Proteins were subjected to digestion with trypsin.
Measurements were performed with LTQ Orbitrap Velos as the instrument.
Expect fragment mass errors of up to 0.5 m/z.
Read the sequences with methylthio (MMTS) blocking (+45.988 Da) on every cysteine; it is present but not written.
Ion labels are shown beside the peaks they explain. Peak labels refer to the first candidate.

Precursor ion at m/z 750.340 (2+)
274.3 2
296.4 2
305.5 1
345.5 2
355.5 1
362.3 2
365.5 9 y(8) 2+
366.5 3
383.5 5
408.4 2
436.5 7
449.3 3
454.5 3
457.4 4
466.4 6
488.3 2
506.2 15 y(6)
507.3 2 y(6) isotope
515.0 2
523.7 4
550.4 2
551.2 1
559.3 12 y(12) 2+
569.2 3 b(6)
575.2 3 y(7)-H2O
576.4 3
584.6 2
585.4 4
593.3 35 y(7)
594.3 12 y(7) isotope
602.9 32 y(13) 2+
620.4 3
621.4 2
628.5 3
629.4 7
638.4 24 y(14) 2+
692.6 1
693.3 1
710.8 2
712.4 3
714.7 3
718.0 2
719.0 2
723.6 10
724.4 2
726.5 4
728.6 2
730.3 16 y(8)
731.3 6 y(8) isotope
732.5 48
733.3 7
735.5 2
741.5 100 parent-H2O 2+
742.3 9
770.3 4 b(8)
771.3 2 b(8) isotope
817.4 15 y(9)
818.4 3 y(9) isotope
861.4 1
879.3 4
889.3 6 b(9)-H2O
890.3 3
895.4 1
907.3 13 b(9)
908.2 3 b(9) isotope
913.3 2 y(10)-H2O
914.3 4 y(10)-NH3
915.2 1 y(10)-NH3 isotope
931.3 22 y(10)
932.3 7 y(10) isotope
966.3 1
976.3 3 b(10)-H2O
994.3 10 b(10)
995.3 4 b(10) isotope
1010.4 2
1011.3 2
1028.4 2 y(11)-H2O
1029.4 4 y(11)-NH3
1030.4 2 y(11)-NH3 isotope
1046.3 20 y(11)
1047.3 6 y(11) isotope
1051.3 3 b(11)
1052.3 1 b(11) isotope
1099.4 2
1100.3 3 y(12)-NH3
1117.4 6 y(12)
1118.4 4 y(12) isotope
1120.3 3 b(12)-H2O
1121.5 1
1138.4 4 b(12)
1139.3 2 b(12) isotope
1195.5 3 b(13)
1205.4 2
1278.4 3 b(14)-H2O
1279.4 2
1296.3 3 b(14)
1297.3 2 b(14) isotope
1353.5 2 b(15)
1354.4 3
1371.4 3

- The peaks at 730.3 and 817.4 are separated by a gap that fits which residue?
  Observed 87.1, residue mass 87.0, matched to serine (S).

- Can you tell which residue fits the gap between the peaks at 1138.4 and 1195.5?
  The difference is 57.1, which corresponds to glycine (G), residue mass 57.0.

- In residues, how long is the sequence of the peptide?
  It contains 16 residues.

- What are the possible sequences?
  1. [-17.0265]-QIASADNSHSGSGTGK: 0.99

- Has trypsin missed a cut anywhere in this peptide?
  There are none.

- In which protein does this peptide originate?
  28S ribosomal protein S36, mitochondrial (BEMITA_LOCUS10432, A0A9P0AHB2), residues 35 to 50.